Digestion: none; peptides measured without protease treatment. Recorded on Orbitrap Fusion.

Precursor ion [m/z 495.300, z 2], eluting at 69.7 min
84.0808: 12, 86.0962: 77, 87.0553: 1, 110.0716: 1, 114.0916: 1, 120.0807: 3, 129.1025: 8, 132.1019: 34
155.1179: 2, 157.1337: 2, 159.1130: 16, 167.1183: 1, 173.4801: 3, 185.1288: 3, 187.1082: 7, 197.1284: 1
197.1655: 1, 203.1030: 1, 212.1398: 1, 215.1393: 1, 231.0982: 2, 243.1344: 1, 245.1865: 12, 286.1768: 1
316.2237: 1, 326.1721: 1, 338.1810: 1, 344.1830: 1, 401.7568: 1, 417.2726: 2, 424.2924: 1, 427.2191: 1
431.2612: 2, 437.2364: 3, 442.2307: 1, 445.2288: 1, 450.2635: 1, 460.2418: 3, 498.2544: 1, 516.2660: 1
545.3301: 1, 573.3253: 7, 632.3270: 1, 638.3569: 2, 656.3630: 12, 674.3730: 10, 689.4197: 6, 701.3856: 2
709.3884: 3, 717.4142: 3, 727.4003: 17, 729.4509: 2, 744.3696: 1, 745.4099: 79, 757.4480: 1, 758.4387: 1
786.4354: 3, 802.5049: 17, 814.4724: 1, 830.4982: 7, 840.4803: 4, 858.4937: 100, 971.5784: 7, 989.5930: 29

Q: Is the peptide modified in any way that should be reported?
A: No reportable modification.

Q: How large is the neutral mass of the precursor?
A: The expression (m/z − 1.00728) × 2 evaluates to 988.585 Da.

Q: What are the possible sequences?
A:
1) KTTELTALL (0.99)

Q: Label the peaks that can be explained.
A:
84.0808 immonium K-NH3
86.0962 immonium L/I
114.0916 y1-H2O
132.1019 y1
157.1337 internal-AL-CO
185.1288 internal-AL
197.1284 internal-LT-H2O
203.1030 internal-TT
212.1398 b2-H2O
215.1393 internal-LT
231.0982 internal-TE
243.1344 internal-EL
245.1865 y2
286.1768 internal-LTA
316.2237 y3
326.1721 internal-TEL-H2O
344.1830 internal-TEL
417.2726 y4
442.2307 b4-H2O
445.2288 internal-TTEL
460.2418 b4
545.3301 a5
573.3253 b5
656.3630 b6-H2O
674.3730 b6
717.4142 a7
727.4003 b7-H2O
745.4099 b7
830.4982 a8
840.4803 b8-H2O
858.4937 b8
989.5930 parent

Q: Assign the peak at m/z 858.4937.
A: The signal at m/z 858.4937 is annotated b8: the first 8 residues (KTTELTAL), charge 1+.

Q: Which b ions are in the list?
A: b4, b5, b6, b7 and b8.